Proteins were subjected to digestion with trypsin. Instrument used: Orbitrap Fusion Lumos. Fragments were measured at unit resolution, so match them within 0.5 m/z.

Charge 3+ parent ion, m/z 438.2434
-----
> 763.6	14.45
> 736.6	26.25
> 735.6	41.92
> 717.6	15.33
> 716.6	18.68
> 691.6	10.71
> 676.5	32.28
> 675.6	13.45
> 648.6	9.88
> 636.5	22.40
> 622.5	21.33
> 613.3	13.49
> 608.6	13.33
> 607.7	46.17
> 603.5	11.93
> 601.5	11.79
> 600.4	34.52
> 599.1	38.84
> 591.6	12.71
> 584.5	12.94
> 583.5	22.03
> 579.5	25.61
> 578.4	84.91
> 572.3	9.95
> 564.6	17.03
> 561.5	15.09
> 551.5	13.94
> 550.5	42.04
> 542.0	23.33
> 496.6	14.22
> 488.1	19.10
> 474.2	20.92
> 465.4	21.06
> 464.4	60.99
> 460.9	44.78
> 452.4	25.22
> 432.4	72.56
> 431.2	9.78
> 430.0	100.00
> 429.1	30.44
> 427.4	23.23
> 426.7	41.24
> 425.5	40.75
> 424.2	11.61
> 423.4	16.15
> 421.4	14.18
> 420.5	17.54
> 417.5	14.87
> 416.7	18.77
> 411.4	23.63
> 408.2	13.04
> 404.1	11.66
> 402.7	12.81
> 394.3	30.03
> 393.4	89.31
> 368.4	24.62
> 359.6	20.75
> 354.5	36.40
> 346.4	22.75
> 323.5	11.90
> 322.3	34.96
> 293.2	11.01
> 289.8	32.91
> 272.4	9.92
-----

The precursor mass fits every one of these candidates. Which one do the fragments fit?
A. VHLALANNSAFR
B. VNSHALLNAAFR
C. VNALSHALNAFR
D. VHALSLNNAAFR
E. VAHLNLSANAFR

The answer is VNSHALLNAAFR, option B. Ion matches (b and y): 8 for A, 16 for B, 10 for C, 13 for D and 13 for E.

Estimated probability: 0.99
Ion assignments: 289.8 [y(5) 2+] | 322.3 [y(2)] | 346.4 [y(6) 2+] | 368.4 [b(7) 2+] | 393.4 [y(3)] | 394.3 [y(3) 13C] | 425.5 [b(8) 2+] | 432.4 [parent-H2O 3+] | 460.9 [b(9) 2+] | 464.4 [y(4)] | 465.4 [y(4) 13C] | 496.6 [b(10) 2+] | 550.5 [y(10) 2+] | 578.4 [y(5)] | 579.5 [y(5) 13C] | 607.7 [y(11) 2+] | 622.5 [b(6)] | 691.6 [y(6)] | 735.6 [b(7)] | 736.6 [b(7) 13C]